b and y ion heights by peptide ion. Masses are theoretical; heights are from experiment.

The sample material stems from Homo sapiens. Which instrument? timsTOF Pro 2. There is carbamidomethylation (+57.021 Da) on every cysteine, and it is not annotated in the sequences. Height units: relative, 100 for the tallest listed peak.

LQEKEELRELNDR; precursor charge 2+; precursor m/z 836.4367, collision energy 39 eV
290.146, 29 <y2>; 517.273, 100 <y4>; 628.330, 80 <b5>;
757.373, 87 <b6>; 915.501, 78 <y7>; 1155.600, 27 <b9>;
1173.586, 24 <y9>; 1497.754, 78 <b12>

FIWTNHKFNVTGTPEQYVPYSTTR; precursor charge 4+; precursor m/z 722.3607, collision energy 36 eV
377.214, 78 <y3>; 464.245, 32 <y4>; 627.310, 16 <y5>;
724.362, 90 <y6>; 773.894, 47 <b13^2+>; 886.941, 57 <b15^2+>;
950.971, 100 <b16^2+>; 986.494, 16 <y8>

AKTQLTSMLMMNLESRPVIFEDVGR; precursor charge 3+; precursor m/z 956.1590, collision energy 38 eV
331.209, 100 <y3>; 542.330, 68 <b5>; 637.846, 87 <y11^2+>;
881.451, 42 <y15^2+>; 1003.514, 60 <y17^2+>; 1031.552, 47 <y9>;
1112.550, 49 <y19^2+>; 1146.599, 40 <b20^2+>; 1163.074, 45 <y20^2+>;
1219.616, 47 <y21^2+>; 1334.169, 91 <y23^2+>

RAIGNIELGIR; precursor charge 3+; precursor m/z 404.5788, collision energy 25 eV
294.179, 100 <y5^2+>; 313.193, 27 <b6^2+>; 345.224, 59 <y3>;
458.309, 92 <y4>; 512.294, 49 <b5>; 587.351, 53 <y5>;
754.421, 78 <b7>; 814.478, 24 <y7>

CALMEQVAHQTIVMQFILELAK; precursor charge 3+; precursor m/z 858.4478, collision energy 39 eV
331.234, 52 <y3>; 345.159, 100 <b3>; 460.277, 73 <y4>;
573.361, 92 <y5>; 584.766, 84 <b10^2+>; 635.289, 39 <b11^2+>;
870.915, 39 <b15^2+>; 921.021, 82 <y16^2+>; 944.449, 82 <b16^2+>;
961.572, 47 <y8>; 1092.612, 65 <y9>; 1115.092, 18 <y19^2+>;
1171.634, 79 <y20^2+>

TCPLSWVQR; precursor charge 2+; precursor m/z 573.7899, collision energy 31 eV
262.086, 23 <b2>; 303.178, 21 <y2>; 402.246, 30 <y3>;
588.325, 8 <y4>; 675.357, 33 <y5>; 788.441, 8 <y6>;
885.494, 100 <y7>

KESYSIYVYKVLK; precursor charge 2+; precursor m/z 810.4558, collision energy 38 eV
258.145, 16 <b2>; 260.197, 72 <y2>; 359.265, 34 <y3>;
487.360, 34 <y4>; 508.240, 18 <b4>; 595.272, 54 <b5>;
650.424, 81 <y5>; 708.356, 75 <b6>; 749.492, 59 <y6>;
871.420, 16 <b7>; 912.555, 66 <y7>; 1025.639, 62 <y8>;
1112.671, 88 <y9>; 1133.551, 85 <b9>; 1261.646, 100 <b10>;
1362.767, 18 <y11>; 1491.809, 57 <y12>

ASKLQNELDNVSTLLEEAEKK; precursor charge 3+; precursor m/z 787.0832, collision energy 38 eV
275.208, 14 <y2>; 287.171, 58 <b3>; 400.255, 25 <b4>;
442.745, 69 <b8^2+>; 475.287, 38 <y4>; 480.274, 62 <y8^2+>;
500.259, 38 <b9^2+>; 528.314, 62 <b5>; 530.798, 79 <y9^2+>;
557.280, 32 <b10^2+>; 574.314, 42 <y10^2+>; 604.330, 15 <y5>;
606.815, 100 <b11^2+>; 623.848, 45 <y11^2+>; 642.357, 35 <b6>;
650.331, 43 <b12^2+>; 733.373, 42 <y6>; 757.396, 11 <b14^2+>;
771.400, 24 <b7>; 846.457, 66 <y7>; 884.484, 32 <b8>;
916.468, 12 <y16^2+>; 959.541, 58 <y8>; 980.497, 55 <y17^2+>;
999.511, 44 <b9>; 1037.039, 41 <y18^2+>; 1060.589, 25 <y9>;
1113.553, 44 <b10>; 1147.620, 75 <y10>; 1212.622, 12 <b11>;
1360.732, 49 <y12>; 1400.702, 11 <b13>; 1588.843, 14 <y14>

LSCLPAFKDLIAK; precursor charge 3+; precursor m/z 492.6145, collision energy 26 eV
361.154, 62 <b3>; 444.318, 100 <y4>; 453.276, 87 <y8^2+>;
501.803, 99 <y9^2+>; 558.345, 75 <y10^2+>; 559.345, 30 <y5>;
638.360, 60 <y11^2+>; 681.876, 48 <y12^2+>; 687.440, 11 <y6>;
834.508, 40 <y7>; 905.545, 11 <y8>; 1002.598, 46 <y9>;
1115.682, 41 <y10>; 1145.602, 48 <b10>

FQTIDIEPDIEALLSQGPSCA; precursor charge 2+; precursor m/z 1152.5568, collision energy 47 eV
434.170, 20 <y4>; 490.266, 73 <b4>; 491.192, 53 <y5>;
605.293, 84 <b5>; 619.250, 95 <y6>; 706.282, 20 <y7>;
718.377, 89 <b6>; 847.420, 100 <b7>; 932.451, 76 <y9>;
944.472, 73 <b8>; 1003.488, 18 <y10>; 1132.530, 51 <y11>;
1457.694, 38 <y14>; 1485.747, 53 <b13>; 1586.737, 40 <y15>